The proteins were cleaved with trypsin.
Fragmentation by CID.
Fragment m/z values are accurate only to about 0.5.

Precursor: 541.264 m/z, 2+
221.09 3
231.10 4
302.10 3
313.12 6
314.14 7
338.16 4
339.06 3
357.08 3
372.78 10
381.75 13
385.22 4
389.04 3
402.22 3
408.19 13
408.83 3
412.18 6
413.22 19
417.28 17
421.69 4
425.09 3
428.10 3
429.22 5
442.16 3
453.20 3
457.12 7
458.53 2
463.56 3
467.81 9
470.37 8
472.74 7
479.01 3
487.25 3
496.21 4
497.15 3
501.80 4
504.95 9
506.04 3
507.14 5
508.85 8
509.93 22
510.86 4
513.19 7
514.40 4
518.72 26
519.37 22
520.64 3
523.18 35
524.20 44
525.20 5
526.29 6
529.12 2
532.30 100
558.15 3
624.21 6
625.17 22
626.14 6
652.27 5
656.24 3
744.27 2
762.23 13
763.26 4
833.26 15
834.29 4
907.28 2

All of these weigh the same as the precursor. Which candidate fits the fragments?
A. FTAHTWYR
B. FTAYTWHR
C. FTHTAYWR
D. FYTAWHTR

A, i.e. FTAHTWYR. b and y ions matched: 14 for A, 6 for B, 7 for C and 4 for D.

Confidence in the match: 0.99
What each peak is: 221.09 a2, 231.10 b2-H2O, 302.10 b3-H2O, 338.16 y2, 372.78 b6^2 or y5-H2O^2, 381.75 y5^2, 408.19 y6-H2O^2, 417.28 y6^2, 457.12 b4, 467.81 y7^2, 507.14 y3-NH3, 524.20 y3, 525.20 y3 13C, 532.30 parent-H2O^2, 558.15 b5, 625.17 y4, 626.14 y4 13C, 762.23 y5, 763.26 y5 13C, 833.26 y6, 834.29 y6 13C, 907.28 b7